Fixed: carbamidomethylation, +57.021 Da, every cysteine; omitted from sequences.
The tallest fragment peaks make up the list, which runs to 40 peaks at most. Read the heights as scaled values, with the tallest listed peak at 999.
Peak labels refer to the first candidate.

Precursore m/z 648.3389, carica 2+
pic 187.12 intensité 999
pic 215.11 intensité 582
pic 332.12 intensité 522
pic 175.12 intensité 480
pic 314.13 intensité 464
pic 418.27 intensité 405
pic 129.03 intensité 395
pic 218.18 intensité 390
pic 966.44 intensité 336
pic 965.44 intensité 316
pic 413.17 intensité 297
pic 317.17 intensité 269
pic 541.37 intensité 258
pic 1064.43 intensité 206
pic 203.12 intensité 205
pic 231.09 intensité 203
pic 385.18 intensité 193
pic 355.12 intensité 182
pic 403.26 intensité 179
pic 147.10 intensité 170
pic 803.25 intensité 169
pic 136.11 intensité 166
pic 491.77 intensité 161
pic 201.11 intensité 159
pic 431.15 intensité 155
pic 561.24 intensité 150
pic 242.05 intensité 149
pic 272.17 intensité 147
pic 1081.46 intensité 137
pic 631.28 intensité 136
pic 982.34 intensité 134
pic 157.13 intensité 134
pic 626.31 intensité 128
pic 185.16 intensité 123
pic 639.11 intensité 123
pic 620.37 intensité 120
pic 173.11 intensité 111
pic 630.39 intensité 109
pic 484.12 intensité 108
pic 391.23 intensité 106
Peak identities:
- y1 +R, 175.12
- y5 2+, 355.12
- y8 +GSE, 982.34
- y8 2+, 491.77
- y9 +V, 1081.46
- y9 2+, 541.37
- b2 +TL, 215.11
- b3 +V, 314.13
- b9, 965.44
- b10 2+ +R, 561.24
- y1-H2O, 157.13
- y9-NH3, 1064.43
- a2, 187.12
- immonium Y, 136.11
Sequence: TLVGSEYNTRR (95%)
Theoretical neutral mass: 1294.6630 Da | Mass error: +0.2 ppm | Explained intensity: 45% | Backbone bonds with an ion: 5 of 10 | Protein: Galactokinase (galK, P0A6T4) | Location: 217-227 | Measured neutral mass: 1294.663 Da

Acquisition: The origin of the sample is Escherichia coli. Protease: trypsin. For these measurements the instrument was Orbitrap Fusion Lumos. The fragment scans are low resolution (about ±0.5 m/z).